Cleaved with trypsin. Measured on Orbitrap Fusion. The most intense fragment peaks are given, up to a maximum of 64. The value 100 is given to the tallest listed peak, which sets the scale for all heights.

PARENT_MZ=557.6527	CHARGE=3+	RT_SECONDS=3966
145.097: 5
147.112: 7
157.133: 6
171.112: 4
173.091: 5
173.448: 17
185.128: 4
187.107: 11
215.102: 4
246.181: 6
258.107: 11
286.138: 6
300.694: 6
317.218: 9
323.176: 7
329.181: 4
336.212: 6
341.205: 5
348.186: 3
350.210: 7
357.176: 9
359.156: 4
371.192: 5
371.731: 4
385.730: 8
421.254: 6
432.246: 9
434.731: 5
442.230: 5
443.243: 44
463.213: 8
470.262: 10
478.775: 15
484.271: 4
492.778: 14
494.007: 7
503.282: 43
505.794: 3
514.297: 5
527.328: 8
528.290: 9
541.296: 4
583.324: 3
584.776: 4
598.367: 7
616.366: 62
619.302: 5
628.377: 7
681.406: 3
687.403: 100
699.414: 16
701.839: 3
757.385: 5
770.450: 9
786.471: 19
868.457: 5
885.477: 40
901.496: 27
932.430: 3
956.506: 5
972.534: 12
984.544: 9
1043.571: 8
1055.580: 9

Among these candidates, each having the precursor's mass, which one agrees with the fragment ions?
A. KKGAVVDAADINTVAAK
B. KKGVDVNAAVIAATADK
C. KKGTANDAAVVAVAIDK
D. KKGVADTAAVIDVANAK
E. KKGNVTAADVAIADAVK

Result: E, KKGNVTAADVAIADAVK. For the b and y ions, the match counts are 2 for A, 1 for B, 5 for C, 1 for D and 23 for E.

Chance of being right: 99%
Identified fragments:
y_7	687.40
y_6	616.37
b_9^2	443.24
y_5	503.28
b_9	885.48
y_9	901.50
y_8	786.47
b_7	699.41
b_10^2	492.78
y_10	972.53
AAD internal	258.11
DV-CO internal	187.11
b_11	1055.58
b_8	770.45
y_4	432.25
AADV internal	357.18
b_11^2	528.29
b_10	984.54
y_3	317.22
y_11	1043.57
b_8^2	385.73
b_5	527.33
b_6	628.38
y_1	147.11
b_7^2	350.21
AI-CO internal	157.13
ADV internal	286.14
y_2	246.18
b_7-H2O^2	341.21
AIAD internal	371.19
b_9-NH3	868.46
TA-CO internal	145.10
b_9-NH3^2	434.73
TA internal	173.09
DV internal	215.10
TAAD internal	359.16
VA internal	171.11
AI internal	185.13
b_7-H2O	681.41